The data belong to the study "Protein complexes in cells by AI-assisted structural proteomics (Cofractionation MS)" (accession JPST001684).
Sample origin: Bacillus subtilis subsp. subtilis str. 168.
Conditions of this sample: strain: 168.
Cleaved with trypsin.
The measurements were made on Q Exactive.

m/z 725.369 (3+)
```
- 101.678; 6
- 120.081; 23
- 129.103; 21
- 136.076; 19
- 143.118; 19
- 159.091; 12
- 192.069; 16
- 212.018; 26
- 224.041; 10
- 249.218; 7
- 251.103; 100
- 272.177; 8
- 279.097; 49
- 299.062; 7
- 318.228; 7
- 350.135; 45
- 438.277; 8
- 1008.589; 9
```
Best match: DYAVWQQQFIQSELYKK
Probability: 90%
Monoisotopic mass: 2173.0844 Da
Cleavages seen: 4 of 16
Stretches of unproven order: D1-Y2, V4-F9, I10-L14, Y15-K17
Annotated peaks:
- 120.081: imm. F
- 129.103: y_1-H2O
- 136.076: imm. Y
- 159.091: imm. W
- 251.103: a_2
- 279.097: b_2
- 350.135: b_3
- 438.277: y_3
- 1008.589: y_8